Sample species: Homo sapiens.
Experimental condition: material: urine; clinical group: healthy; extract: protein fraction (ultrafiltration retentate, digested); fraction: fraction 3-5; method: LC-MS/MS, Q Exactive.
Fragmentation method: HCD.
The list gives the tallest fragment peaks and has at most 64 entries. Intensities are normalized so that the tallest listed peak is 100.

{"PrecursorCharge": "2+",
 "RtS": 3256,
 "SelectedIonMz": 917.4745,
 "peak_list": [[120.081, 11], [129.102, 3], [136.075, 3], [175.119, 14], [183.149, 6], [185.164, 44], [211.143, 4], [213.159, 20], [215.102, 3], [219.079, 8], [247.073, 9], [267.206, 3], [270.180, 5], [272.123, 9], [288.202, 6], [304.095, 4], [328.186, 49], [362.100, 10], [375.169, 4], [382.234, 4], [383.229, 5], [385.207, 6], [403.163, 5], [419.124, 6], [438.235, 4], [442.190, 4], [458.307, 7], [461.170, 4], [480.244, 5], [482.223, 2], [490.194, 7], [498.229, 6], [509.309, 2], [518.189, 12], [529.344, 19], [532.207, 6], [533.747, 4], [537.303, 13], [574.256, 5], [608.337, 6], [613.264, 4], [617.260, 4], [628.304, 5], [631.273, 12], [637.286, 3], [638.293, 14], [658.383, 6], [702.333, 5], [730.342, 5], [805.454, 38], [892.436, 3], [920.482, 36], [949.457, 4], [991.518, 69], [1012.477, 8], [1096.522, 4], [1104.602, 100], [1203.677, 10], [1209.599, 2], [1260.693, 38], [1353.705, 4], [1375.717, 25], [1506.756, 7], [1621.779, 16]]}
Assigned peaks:
175.119 → y1 +R
288.202 → y2 +L
458.307 → y4 +GL
529.344 → y5 +A
658.383 → y6 +E
805.454 → y7 +F
920.482 → y8 +D
991.518 → y9 +A
1104.602 → y10 +L
1203.677 → y11 +V
1260.693 → y12 +G
1375.717 → y13 +D
1506.756 → y14 +M
1621.779 → y15 +D
213.159 → b2 +LV
328.186 → b3 +D
574.256 → b5 +MD
631.273 → b6 +G
730.342 → b7 +V
613.264 → b6-H2O
185.164 → a2
215.102 → int. VD
219.079 → int. DM-CO
247.073 → int. DM
270.180 → int. GVL
272.123 → int. DGV
304.095 → int. MDG
362.100 → int. DMD
385.207 → int. DGVL
403.163 → int. MDGV
419.124 → int. DMDG
461.170 → int. VDMD
120.081 → immonium F
Proposed peptide: LVDMDGVLADFEAGLLR 0.99
Elemental formula: C81H132N20O26S; Calculated mass: 1832.9342 Da; Share of listed intensity explained: 79%; Organism: Homo sapiens